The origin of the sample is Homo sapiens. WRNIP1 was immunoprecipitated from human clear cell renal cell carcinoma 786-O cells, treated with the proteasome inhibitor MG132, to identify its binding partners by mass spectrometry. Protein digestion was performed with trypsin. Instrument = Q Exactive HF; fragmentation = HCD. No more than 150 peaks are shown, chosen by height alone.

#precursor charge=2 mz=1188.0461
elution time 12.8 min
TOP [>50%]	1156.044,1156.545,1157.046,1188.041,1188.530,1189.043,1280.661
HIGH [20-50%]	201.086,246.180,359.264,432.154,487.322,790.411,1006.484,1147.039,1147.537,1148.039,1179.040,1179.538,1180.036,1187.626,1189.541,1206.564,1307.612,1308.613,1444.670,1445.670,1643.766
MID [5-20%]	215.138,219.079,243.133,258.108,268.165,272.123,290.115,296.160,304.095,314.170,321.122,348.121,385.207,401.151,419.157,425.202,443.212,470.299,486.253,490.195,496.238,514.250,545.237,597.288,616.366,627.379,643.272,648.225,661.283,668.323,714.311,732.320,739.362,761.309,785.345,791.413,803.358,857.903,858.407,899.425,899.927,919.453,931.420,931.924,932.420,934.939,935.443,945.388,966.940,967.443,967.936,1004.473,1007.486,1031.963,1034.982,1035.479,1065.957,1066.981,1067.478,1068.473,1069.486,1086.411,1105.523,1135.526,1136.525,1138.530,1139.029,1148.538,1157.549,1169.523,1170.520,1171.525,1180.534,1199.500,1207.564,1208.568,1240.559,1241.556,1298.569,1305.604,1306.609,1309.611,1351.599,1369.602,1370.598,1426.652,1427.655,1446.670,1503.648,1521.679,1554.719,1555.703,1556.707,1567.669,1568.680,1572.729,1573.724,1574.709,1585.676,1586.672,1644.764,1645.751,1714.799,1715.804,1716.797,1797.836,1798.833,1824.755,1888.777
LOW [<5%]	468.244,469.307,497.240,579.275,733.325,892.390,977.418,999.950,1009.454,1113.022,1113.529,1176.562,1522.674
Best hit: ELAEAM(+15.99)AAQHTAESEC(+71.04)EQLVK
Posterior probability: 90%
PTMs: oxidation on M6 and propionamide on C16; Chemical formula: C97H159N27O38S2; Calculated monoisotopic mass: 2374.0781 Da; Mass error: -0.2 ppm; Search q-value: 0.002; Protein match: Nuclear mitotic apparatus protein 1 (NUMA1, Q14980); Location: 788-808; Organism: Homo sapiens
Peak labels: 201.086 [int. AE]; 215.138 [a2]; 219.079 [int. AM(+15.99)]; 243.133 [b2]; 246.180 [y2]; 258.108 [int. EQ]; 272.123 [int. AEA]; 290.115 [int. AM(+15.99)A]; 296.160 [b3-H2O]; 304.095 [int. EC(+71.04)]; 314.170 [b3]; 348.121 [int. EAM(+15.99)]; 359.264 [y3]; 385.207 [int. LAEA]; 419.157 [int. AEAM(+15.99)]; 425.202 [b4-H2O]; 432.154 [int. C(+71.04)EQ]; 443.212 [b4]; 470.299 [y4-NH3]; 486.253 [a5]; 487.322 [y4]; 496.238 [b5-H2O]; 497.240 [b5-H2O isotope]; 514.250 [b5]; 545.237 [int. C(+71.04)EQL]; 597.288 [b6-CH4SO]; 616.366 [y5]; 643.272 [b6-H2O]; 661.283 [b6]; 668.323 [b7-CH4SO]; 714.311 [b7-H2O]; 732.320 [b7]; 733.325 [b7 isotope]; 739.362 [b8-CH4SO]; 785.345 [b8-H2O]; 790.411 [y6]; 791.413 [y6 isotope]; 803.358 [b8]; 857.903 [y15^2+]; 858.407 [y15^2+ isotope]; 919.453 [y7]; 931.420 [b9]; 932.420 [b9 isotope]; 934.939 [y17-CH4SO^2+]; 935.443 [y17-CH4SO^2+ isotope]; 966.940 [y17^2+]; 967.443 [y17^2+ isotope]; 967.936 [y17^2+ 2nd isotope]; 1004.473 [b10-CH4SO]; 1006.484 [y8]; 1007.486 [y8 isotope]; 1034.982 [y19-CH4SO^2+]; 1035.479 [y19-CH4SO^2+ isotope]; 1066.981 [y19^2+]; 1067.478 [y19^2+ isotope]; 1068.473 [b10]; 1105.523 [b11-CH4SO]; 1135.526 [y9]; 1136.525 [y9 isotope]; 1156.044 [precursor-CH4SO^2+]; 1156.545 [precursor-CH4SO^2+ isotope]; 1157.046 [precursor-CH4SO^2+ 2nd isotope]; 1157.549 [precursor-CH4SO^2+ 3rd isotope]; 1169.523 [b11]; 1170.520 [b11 isotope]; 1171.525 [b11 2nd isotope]; 1176.562 [b12-CH4SO]; 1179.040 [precursor-H2O^2+]; 1179.538 [precursor-H2O^2+ isotope]; 1180.036 [precursor-H2O^2+ 2nd isotope]; 1180.534 [precursor-H2O^2+ 3rd isotope]; 1188.041 [precursor^2+]; 1206.564 [y10]; 1207.564 [y10 isotope]; 1208.568 [y10 2nd isotope]; 1240.559 [b12]; 1241.556 [b12 isotope]; 1305.604 [b13-CH4SO]; 1306.609 [b13-CH4SO isotope]; 1307.612 [y11]; 1308.613 [y11 isotope]; 1309.611 [y11 2nd isotope]; 1351.599 [b13-H2O]; 1369.602 [b13]; 1370.598 [b13 isotope]; 1426.652 [y12-H2O]; 1427.655 [y12-H2O isotope]; 1444.670 [y12]; 1445.670 [y12 isotope]; 1446.670 [y12 2nd isotope]; 1521.679 [b15-CH4SO]; 1522.674 [b15-CH4SO isotope]; 1554.719 [y13-H2O]; 1555.703 [y13-NH3]; 1556.707 [y13-NH3 isotope]; 1567.669 [b15-H2O]; 1568.680 [b15-H2O isotope]; 1572.729 [y13]; 1573.724 [y13 isotope]; 1585.676 [b15]; 1586.672 [b15 isotope]; 1643.766 [y14]; 1644.764 [y14 isotope]; 1714.799 [y15]; 1715.804 [y15 isotope]; 1716.797 [y15 2nd isotope]; 1797.836 [y16-CH4SO]; 1798.833 [y16-CH4SO isotope]; 1824.755 [b17-CH4SO]; 1888.777 [b17]